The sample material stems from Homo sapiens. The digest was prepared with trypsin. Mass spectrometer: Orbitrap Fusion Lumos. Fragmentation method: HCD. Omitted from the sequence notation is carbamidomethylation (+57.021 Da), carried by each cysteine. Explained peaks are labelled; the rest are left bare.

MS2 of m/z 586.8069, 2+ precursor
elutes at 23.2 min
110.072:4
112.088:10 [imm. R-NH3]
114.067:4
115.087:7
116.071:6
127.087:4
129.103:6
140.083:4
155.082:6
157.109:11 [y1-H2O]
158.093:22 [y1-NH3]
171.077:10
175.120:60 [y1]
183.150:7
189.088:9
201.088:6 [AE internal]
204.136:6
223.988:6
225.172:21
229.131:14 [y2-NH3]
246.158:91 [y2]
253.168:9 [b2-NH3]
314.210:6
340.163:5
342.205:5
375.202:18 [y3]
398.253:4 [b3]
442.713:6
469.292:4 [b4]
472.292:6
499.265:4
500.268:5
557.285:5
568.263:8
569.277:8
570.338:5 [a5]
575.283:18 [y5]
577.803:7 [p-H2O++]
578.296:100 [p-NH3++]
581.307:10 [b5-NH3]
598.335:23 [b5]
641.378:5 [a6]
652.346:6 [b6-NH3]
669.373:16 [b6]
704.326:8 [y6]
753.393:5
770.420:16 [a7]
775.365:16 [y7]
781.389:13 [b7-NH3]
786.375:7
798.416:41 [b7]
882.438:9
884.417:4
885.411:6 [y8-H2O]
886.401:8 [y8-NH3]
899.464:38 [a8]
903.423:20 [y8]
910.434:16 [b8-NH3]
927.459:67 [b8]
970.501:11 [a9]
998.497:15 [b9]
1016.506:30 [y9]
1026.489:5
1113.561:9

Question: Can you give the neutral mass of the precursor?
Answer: The neutral mass is 1171.599 Da, from (m/z − 1.00728) × 2.

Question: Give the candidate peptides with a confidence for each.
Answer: RLQAEAEEAR, probability 0.99

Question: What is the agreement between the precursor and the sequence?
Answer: By calculation the m/z is 586.8046, which means an error of +4.0 ppm.

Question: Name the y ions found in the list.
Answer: y1, y2, y3, y5, y6, y7, y8 and y9.

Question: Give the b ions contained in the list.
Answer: b3, b4, b5, b6, b7, b8 and b9.

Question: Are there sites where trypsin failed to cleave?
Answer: 1 missed, following R1.